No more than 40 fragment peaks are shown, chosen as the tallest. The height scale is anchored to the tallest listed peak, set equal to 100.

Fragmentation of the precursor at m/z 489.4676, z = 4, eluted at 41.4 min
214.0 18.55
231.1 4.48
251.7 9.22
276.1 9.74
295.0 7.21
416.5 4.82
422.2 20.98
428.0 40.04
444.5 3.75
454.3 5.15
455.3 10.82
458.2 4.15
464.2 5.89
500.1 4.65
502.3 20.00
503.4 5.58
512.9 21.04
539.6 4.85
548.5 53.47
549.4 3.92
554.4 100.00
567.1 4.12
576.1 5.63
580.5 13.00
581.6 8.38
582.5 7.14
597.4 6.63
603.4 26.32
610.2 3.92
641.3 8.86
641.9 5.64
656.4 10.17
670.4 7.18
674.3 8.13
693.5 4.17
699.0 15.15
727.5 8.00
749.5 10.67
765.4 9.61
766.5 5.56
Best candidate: FM[Oxidation]YTDWADRHNPETR - confident, 99%
Elemental formula: C85H119N25O27S; Mass error: -0.8 ppm; Intensity explained: 69%; Backbone bonds with an ion: 11 of 14; Neutral mass: 1953.841 Da
Ions assigned: y4^2+ at 251.7; y2 at 276.1; b2 at 295.0; y10^3+ at 428.0; y7^2+ at 455.3; b3 at 458.2; y4 at 502.3; y4 isotope at 503.4; y8^2+ at 512.9; y9^2+ at 548.5; y13^3+ at 554.4; y14^3+ at 603.4; y10^2+ at 641.3; b10^2+ at 670.4; b5 at 674.3; y11^2+ at 699.0; b11^2+ at 727.5; y12^2+ at 749.5

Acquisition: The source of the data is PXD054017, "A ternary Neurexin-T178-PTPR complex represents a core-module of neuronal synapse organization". The study covers Mus musculus and Rattus norvegicus. Sample details: material: brain membrane fraction; genotype: HA-NLGN1 knock-in; treatment: affinity purification with anti-HA-NLGN1; method: Orbitrap Elite, CID top10. Digestion protease: trypsin. Low-resolution MS/MS; allow 0.5 m/z on fragment masses.